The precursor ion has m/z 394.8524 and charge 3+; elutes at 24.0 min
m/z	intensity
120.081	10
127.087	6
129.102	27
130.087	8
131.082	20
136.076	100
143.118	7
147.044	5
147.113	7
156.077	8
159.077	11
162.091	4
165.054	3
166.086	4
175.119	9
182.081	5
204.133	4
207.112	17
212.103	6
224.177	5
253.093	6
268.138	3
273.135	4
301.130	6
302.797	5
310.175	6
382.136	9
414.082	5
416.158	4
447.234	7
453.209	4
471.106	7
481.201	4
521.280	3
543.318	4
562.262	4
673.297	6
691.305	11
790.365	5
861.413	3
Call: YASAVEDHYK (confidence 99%)
Mods: none; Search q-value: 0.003
Annotated peaks:
120.081	10	n/a
127.087	6	n/a
129.102	27	y1-H2O
130.087	8	y1-NH3
131.082	20	AS-CO internal
136.076	100	immonium Y
143.118	7	n/a
147.044	5	n/a
147.113	7	y1
156.077	8	n/a
159.077	11	AS internal
162.091	4	n/a
165.054	3	n/a
166.086	4	n/a
175.119	9	n/a
182.081	5	n/a
204.133	4	n/a
207.112	17	a2
212.103	6	n/a
224.177	5	n/a
253.093	6	DH internal
268.138	3	n/a
273.135	4	HY-CO internal
301.130	6	HY internal
302.797	5	n/a
310.175	6	y2
382.136	9	EDH internal
414.082	5	n/a
416.158	4	DHY internal
447.234	7	y3
453.209	4	n/a
471.106	7	n/a
481.201	4	VEDH internal
521.280	3	n/a
543.318	4	n/a
562.262	4	y4
673.297	6	y5-H2O
691.305	11	y5
790.365	5	y6
861.413	3	y7

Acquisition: Trypsin shaving of the conidial surface of four Aspergillus species (A. fumigatus, A. fischeri, A. oerlinghausenensis, A. lentulus) in resting and swollen (4 h germinated) conidia. The aim is to find surface proteins unique to A. fumigatus. Three biological replicates per species. The sample: material: conidial surface peptides (trypsin shaving); medium: potato dextrose agar. Cleavage enzyme: trypsin. Instrument = Q Exactive HF.